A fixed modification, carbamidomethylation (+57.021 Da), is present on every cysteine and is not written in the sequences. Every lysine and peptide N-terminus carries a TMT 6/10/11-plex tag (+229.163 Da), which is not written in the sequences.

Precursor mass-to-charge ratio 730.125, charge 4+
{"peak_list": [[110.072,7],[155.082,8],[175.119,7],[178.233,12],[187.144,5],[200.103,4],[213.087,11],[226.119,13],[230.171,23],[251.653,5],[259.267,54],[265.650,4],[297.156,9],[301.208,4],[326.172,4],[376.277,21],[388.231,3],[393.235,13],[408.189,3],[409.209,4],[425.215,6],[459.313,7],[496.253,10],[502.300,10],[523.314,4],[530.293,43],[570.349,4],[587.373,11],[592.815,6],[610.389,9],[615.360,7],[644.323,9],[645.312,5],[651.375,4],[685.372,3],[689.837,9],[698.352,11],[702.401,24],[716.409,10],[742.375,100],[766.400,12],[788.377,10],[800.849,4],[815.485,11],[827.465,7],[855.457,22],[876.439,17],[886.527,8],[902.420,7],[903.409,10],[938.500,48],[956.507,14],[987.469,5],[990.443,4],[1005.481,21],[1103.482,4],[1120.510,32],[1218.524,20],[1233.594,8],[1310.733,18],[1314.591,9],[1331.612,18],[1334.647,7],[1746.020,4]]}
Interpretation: ANNN[+0.9840]SGN[+0.9840]SNNLLVPGAAQAIDQM[+15.9949]K (confidence 15%) or ANN[+0.9840]NSGN[+0.9840]SNNLLVPGAAQAIDQM[+15.9949]K (confidence 15%) or ANNN[+0.9840]SGNSNN[+0.9840]LLVPGAAQAIDQM[+15.9949]K (confidence 10%) or ANN[+0.9840]NSGNSNN[+0.9840]LLVPGAAQAIDQM[+15.9949]K (confidence 10%)
These differ only in where the modification sits.
Observed mass: 2916.471 Da
Assigned peaks, taking the likeliest candidate: 230.171 = cleaved tag, 301.208 = b(1), 376.277 = y(1), 459.313 = y(2)-CH4SO, 523.314 = y(2), 587.373 = y(3)-CH4SO, 644.323 = b(4), 651.375 = y(3), 702.401 = y(4)-CH4SO, 766.400 = y(4), 788.377 = b(6), 815.485 = y(5)-CH4SO, 886.527 = y(6)-CH4SO, 903.409 = b(7), 990.443 = b(8), 1218.524 = b(10), 1310.733 = y(11)-CH4SO, 1314.591 = b(11)-NH3, 1331.612 = b(11)

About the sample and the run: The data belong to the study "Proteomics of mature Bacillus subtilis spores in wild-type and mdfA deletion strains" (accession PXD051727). Sample: Bacillus subtilis PY79. Recorded for this sample: strain: PY79; material: mature spores; extract: high pH reversed-phase peptide fraction; fraction: 3. Peptides were produced with trypsin as the protease. Tandem mass spectra were obtained on Orbitrap Fusion.